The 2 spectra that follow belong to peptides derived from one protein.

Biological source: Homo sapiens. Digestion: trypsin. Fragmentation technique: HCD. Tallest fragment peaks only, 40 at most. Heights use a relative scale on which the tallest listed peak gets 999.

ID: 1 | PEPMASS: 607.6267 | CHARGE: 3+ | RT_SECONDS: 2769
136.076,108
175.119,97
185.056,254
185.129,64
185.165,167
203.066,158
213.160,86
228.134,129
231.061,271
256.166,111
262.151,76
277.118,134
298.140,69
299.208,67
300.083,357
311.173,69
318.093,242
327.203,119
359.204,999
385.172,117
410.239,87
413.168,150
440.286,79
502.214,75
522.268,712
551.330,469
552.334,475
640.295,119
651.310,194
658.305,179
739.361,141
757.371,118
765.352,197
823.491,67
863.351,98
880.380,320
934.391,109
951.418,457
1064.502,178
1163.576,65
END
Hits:
  N(deam)DSLAGVVIADNEYPSR: 0.99
Interpreted peaks: y3 (359.204) | y4 (522.268) | y8 (951.418) | b3-H2O (300.083) | y7 (880.380) | b2 (231.061) | b3 (318.093) | y6 (765.352) | y5 (651.310) | b7 (658.305) | y9 (1064.502) | VI-CO internal (185.165) | a2 (203.066) | b4-H2O (413.168) | b8-H2O (739.361) | AGV internal (228.134) | AGVV internal (327.203) | b7-H2O (640.295) | b8 (757.371) | GVV internal (256.166) | y8-NH3 (934.391) | imm Y (136.076) | y7-NH3 (863.351) | y1 (175.119) | VI internal (213.160) | y2 (262.151) | b5 (502.214) | y10 (1163.576) | LA internal (185.129)

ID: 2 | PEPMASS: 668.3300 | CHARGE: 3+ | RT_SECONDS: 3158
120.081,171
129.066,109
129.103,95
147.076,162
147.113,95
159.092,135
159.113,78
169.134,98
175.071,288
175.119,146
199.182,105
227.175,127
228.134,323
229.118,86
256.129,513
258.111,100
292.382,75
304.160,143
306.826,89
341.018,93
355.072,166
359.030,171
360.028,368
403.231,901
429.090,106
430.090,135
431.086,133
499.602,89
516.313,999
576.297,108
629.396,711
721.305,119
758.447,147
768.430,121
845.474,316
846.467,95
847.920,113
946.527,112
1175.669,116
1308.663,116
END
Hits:
  SSVQEFMTFTSQ(deam)LIVER: 0.99
Interpreted peaks: y4 (516.313) | y3 (403.231) | y5 (629.396) | b3-H2O (256.129) | VQ internal (228.134) | y7 (845.474) | b2 (175.071) | imm F (120.081) | a2 (147.076) | y6 (758.447) | y1 (175.119) | y2 (304.160) | LI internal (227.175) | y11-NH3 (1308.663) | y8 (946.527) | LI-CO internal (199.182) | QE internal (258.111) | VE internal (229.118)

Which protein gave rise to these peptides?
Synaptobrevin homolog YKT6 (YKT6, O15498).

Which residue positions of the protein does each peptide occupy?
SSVQEFMTFTSQLIVER (34-50), NDSLAGVVIADNEYPSR (72-88).

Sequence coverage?
34 of 198 residues; coverage 17%.